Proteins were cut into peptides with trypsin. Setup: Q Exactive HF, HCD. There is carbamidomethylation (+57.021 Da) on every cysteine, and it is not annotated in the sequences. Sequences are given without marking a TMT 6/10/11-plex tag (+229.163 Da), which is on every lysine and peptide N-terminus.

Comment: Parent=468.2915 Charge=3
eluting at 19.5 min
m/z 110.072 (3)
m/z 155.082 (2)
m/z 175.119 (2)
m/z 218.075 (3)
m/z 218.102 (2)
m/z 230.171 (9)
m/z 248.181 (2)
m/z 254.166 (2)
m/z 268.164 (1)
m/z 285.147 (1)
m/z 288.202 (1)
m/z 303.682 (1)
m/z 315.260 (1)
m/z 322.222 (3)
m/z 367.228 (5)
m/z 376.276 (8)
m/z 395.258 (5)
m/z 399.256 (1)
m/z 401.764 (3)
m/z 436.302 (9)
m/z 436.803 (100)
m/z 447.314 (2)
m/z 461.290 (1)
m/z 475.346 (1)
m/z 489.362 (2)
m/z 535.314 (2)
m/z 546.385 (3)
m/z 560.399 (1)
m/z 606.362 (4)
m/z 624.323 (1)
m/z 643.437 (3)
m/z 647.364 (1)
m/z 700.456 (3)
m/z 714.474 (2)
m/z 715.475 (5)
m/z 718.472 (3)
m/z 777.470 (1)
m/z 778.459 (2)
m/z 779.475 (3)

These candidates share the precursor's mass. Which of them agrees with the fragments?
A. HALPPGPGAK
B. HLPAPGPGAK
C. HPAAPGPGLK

C, which is HPAAPGPGLK.

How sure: very strong
Explained peaks:
376.276  y1
489.362  y2
546.385  y3
643.437  y4
322.222  y4²⁺
700.456  y5
399.256  y6²⁺
367.228  b1
535.314  b3
268.164  b3²⁺
606.362  b4
303.682  b4²⁺
110.072  imm(H)
230.171  tag ion